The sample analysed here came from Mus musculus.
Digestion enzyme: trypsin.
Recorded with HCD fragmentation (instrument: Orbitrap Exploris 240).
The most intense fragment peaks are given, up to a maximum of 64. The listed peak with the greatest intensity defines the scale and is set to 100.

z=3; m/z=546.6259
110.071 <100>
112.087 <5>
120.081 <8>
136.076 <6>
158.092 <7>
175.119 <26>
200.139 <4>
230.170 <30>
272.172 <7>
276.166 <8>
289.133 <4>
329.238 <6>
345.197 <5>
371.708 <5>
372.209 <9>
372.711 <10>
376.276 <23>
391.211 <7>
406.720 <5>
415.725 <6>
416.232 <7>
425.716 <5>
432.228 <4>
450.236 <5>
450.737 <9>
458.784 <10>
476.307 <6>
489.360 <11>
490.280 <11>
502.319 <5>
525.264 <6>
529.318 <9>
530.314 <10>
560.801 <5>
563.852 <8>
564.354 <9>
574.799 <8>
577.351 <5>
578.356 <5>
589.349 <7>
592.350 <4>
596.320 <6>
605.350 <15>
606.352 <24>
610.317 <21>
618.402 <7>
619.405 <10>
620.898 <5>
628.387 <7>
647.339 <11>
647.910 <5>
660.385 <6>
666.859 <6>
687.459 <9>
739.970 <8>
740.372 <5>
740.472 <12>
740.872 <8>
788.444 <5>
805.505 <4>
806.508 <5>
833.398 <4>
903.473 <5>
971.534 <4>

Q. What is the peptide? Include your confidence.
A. [+229.1629]-DSFRDQAVAIMR, secure, 99%

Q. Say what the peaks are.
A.
230.170 whole tag
175.119 y1
610.317 b9^2
647.339 y11^2
490.280 y4
574.799 b8^2
120.081 F immonium
391.211 internal-SFR
158.092 y1-NH3
589.349 y5
660.385 y6
666.859 b10^2
525.264 b7^2
425.716 b5^2
788.444 y7
112.087 R-NH3 immonium
903.473 y8
345.197 b1
432.228 b2
289.133 y2-NH3
833.398 b5-NH3

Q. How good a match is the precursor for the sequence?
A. Taking 546.6259 as the calculated m/z, the error equals 0.0 ppm.

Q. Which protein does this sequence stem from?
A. Dipeptidase 1 (Dpep1, P31428), residues 17 to 28.

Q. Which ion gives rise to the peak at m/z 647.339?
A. The m/z 647.339 peak is y11^2, meaning the last 11 residues (SFRDQAVAIMR), charge 2+.